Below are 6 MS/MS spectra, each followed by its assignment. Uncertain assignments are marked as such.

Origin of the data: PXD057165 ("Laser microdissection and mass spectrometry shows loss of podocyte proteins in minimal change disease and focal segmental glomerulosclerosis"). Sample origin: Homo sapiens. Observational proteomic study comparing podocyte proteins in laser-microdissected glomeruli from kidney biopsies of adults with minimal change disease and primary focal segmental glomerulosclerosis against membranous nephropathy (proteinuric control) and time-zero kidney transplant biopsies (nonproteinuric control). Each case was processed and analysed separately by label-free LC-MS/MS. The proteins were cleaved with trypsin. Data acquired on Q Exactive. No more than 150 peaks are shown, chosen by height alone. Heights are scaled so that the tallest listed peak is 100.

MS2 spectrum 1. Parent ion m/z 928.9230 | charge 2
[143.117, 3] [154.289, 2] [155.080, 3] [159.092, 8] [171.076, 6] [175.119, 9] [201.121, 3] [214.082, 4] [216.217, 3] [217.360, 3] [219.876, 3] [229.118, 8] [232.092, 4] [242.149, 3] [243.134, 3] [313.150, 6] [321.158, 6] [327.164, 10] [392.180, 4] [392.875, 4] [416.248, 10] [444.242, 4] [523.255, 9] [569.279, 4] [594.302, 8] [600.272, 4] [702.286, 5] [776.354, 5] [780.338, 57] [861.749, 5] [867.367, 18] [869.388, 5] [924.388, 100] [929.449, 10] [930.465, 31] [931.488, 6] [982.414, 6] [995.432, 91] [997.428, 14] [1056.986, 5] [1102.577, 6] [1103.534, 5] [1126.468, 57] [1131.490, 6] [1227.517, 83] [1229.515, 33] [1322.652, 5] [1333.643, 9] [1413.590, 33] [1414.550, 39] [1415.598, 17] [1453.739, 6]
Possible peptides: {"LSGSVWTMAGSPC[+57.0215]TTC[+71.0371]K": "75%", "something else": "25%"}
Marked peaks: 159.092: immonium W; 201.121: b2; 214.082: int(SGS-H2O); 232.092: int(SGS); 313.150: int(AGSP); 321.158: y2; 327.164: b4-H2O; 416.248: a5; 444.242: b5; 523.255: y4; 780.338: y6; 867.367: y7; 924.388: y8; 995.432: y9; 1126.468: y10; 1227.517: y11; 1413.590: y12

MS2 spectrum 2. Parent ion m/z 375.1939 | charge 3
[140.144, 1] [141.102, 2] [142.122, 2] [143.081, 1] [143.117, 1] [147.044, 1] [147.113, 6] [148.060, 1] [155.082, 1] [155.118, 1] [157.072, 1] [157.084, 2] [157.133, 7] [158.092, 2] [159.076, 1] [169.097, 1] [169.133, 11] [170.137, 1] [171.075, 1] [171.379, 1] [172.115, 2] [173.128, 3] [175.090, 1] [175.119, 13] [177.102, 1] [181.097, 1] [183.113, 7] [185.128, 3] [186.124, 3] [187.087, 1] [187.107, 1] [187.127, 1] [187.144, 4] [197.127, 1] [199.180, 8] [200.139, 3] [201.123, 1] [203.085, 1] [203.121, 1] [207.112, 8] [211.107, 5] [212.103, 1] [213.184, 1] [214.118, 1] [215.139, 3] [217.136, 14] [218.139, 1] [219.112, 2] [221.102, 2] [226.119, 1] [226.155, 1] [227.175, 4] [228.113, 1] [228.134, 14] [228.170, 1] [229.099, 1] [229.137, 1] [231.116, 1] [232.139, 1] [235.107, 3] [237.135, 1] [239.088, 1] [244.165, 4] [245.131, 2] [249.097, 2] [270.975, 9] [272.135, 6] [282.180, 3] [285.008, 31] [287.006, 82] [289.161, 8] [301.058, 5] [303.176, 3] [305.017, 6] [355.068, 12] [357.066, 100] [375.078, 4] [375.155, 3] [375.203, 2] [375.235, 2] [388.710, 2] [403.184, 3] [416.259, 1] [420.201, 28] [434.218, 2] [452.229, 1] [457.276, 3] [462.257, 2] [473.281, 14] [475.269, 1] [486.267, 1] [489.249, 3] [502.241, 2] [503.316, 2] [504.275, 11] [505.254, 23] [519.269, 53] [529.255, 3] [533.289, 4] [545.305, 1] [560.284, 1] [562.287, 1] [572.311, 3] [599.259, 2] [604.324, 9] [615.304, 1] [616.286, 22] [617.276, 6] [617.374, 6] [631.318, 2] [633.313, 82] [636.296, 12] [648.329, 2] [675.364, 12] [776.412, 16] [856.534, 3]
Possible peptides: no peptide assigned

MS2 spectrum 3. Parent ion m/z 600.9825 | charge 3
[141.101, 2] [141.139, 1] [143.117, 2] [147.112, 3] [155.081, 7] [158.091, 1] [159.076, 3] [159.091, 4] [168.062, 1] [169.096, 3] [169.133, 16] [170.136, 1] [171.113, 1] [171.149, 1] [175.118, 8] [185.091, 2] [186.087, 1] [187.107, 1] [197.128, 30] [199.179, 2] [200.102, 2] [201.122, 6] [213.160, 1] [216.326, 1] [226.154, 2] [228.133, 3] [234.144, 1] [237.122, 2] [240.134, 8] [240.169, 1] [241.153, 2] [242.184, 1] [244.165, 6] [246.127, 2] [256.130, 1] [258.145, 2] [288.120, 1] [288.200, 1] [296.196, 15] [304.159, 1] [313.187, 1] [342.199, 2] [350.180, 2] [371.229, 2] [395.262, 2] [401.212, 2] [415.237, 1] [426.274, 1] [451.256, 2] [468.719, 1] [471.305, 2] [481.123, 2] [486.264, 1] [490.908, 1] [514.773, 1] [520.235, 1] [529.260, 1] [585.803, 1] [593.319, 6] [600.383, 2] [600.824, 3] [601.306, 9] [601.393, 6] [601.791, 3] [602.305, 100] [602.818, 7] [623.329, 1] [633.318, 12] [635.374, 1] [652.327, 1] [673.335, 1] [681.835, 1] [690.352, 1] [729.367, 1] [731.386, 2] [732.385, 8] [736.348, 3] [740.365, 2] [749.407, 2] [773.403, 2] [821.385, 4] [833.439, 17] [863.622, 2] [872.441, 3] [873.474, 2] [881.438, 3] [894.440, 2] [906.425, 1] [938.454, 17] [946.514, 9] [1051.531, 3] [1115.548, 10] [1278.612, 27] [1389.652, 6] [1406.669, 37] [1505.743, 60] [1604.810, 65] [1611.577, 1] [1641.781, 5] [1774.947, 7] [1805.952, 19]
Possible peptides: {"[+26.0157]-VAVVQYSGTGQQRPER": "85%", "something else": "15%"}
Precursor error: -1.2 ppm
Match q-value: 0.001
Protein's organism: Homo sapiens
Stretches of unproven order: V1-A2, S7-R13
Marked peaks: 143.117: int(AV-CO); 158.091: y1-NH3; 159.076: int(GT); 169.133: a2; 170.136: a2 isotope; 171.113: int(AV); 175.118: y1; 186.087: int(GQ); 197.128: b2; 228.133: int(VQ); 296.196: b3; 304.159: y2; 395.262: b4; 401.212: y3; 1115.548: y10; 1278.612: y11; 1389.652: y12-NH3; 1406.669: y12; 1505.743: y13; 1604.810: y14

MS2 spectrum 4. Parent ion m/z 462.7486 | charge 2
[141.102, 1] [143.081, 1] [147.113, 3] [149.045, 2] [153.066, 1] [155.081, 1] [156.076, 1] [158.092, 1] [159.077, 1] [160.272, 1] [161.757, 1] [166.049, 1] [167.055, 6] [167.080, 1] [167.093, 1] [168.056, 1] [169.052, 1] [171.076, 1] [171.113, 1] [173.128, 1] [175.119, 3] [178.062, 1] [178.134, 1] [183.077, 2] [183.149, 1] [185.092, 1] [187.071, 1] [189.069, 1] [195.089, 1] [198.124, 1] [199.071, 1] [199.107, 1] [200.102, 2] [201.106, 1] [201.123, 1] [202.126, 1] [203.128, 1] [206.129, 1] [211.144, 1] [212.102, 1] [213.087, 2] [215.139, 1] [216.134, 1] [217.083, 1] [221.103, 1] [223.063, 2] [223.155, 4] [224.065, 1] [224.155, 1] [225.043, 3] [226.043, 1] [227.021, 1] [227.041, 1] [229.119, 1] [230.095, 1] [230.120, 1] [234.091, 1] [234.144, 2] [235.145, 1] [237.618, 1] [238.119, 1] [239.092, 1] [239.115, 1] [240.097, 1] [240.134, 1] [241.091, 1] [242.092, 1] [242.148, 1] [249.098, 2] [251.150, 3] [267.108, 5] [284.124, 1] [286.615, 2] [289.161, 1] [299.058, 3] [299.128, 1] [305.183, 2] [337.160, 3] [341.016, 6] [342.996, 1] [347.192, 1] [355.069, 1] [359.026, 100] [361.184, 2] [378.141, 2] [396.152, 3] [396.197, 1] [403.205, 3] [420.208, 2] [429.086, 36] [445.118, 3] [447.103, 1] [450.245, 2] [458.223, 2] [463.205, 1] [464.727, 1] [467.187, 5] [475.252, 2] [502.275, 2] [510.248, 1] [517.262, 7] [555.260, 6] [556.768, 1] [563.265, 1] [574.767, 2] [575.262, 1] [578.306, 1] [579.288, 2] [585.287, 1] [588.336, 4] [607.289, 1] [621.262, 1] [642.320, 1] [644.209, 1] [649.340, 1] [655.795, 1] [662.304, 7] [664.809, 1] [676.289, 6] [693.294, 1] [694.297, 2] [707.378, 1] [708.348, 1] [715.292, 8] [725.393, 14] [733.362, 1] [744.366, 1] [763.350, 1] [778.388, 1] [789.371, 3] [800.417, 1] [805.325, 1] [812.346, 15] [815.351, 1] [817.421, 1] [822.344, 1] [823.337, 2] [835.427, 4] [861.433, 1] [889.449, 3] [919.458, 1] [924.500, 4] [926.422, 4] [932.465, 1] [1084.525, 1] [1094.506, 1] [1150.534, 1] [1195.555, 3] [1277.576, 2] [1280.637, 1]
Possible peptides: not identified

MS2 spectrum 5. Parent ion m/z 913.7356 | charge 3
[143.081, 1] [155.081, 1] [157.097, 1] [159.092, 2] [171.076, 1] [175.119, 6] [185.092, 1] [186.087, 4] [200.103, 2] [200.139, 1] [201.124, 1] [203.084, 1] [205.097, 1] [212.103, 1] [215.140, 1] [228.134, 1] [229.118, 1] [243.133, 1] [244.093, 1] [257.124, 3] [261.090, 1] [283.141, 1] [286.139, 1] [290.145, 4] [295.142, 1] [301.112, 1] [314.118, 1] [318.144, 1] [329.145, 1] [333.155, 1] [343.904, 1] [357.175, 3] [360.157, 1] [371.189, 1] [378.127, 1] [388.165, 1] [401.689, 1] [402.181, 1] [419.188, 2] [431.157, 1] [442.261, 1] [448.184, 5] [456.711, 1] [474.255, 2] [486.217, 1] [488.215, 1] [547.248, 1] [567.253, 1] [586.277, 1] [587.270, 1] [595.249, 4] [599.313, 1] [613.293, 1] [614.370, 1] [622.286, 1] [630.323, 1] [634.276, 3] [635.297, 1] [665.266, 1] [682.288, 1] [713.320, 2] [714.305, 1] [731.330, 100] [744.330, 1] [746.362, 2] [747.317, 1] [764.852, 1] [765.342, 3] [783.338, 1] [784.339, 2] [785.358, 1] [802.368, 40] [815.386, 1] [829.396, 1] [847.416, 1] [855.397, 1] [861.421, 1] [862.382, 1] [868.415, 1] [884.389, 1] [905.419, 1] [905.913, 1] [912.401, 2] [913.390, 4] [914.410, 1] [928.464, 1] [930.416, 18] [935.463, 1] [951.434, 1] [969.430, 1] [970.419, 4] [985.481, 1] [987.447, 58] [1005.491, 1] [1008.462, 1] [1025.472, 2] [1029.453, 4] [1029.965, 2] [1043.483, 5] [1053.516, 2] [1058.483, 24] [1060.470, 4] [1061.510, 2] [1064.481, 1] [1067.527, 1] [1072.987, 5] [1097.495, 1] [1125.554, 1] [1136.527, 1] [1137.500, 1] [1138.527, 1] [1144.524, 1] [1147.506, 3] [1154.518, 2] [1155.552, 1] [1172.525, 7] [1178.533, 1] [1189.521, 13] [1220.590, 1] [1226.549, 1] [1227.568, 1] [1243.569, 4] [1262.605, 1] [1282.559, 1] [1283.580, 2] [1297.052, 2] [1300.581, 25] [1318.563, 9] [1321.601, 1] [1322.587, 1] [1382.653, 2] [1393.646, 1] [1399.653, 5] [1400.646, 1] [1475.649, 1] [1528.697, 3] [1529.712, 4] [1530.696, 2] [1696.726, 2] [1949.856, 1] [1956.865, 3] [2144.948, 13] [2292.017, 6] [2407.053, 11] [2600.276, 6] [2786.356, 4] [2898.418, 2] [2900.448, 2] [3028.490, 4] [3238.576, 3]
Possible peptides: {"FGQDFSTFLEAGVEMAGQAPSQEDR, carrying a sodium ion in place of a proton (+21.982 Da) at an undetermined site": "90%"}
Protein's organism: Homo sapiens
Marked peaks: 157.097: int(GV); 175.119: y1; 185.092: int(PS); 186.087: int(GQ); 200.103: int(QA); 203.084: int(MA); 205.097: b2; 215.140: int(LE-CO); 228.134: int(AGV); 243.133: int(LE); 244.093: int(QD); 257.124: int(AGQ); 290.145: y2; 301.112: int(GQD); 333.155: b3; 357.175: int(EAGV); 371.189: int(LEAG); 388.165: int(MAGQ); 401.689: y7 2+; 419.188: y3; 431.157: b4-NH3; 448.184: b4; 456.711: y8-H2O 2+; 547.248: y4; 567.253: a5; 595.249: b5; 634.276: y5; 665.266: b6-NH3; 682.288: b6; 713.320: y6-H2O; 714.305: y6-NH3; 731.330: y6; 783.338: b7; 784.339: y15 2+; 802.368: y7; 905.419: y17 2+; 905.913: y17 2+ isotope; 930.416: b8; 969.430: y9-H2O; 970.419: y9-NH3; 987.447: y9; 1025.472: b9-H2O; 1029.453: y19 2+; 1043.483: b9; 1058.483: y10; 1064.481: y20-NH3 2+; 1072.987: y20 2+; 1137.500: y21-H2O 2+; 1144.524: a10; 1154.518: b10-H2O; 1172.525: b10; 1189.521: y11; 1226.549: b11-NH3; 1243.569: b11; 1282.559: b12-H2O; 1283.580: b12-NH3; 1300.581: b12; 1399.653: b13; 1400.646: b13 isotope; 1696.726: y16; 1956.865: y18; 2144.948: y20; 2292.017: y21; 2407.053: y22

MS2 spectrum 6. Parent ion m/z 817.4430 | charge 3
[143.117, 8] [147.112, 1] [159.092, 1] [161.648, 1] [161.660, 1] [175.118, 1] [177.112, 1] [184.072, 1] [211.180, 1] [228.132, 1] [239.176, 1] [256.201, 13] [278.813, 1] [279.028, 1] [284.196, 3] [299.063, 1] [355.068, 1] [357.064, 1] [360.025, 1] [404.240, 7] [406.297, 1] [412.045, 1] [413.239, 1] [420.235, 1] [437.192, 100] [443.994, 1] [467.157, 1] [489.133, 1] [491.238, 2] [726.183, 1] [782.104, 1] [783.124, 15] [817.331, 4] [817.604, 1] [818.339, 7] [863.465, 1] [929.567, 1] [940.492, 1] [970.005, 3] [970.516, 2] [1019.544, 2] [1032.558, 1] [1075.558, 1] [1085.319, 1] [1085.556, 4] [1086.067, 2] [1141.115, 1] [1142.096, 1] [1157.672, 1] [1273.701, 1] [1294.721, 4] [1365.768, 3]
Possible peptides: {"[+57.0215]-LLEVVDDMLAHDIAQLMVLVR": "35%", "something else": "65%"}
Marked peaks: 143.117: a1; 175.118: y1; 256.201: a2; 284.196: b2; 413.239: b3; 929.567: y8; 970.005: y17 2+; 1019.544: y18 2+; 1075.558: y19-NH3 2+; 1085.556: b9; 1157.672: y10; 1294.721: y11; 1365.768: y12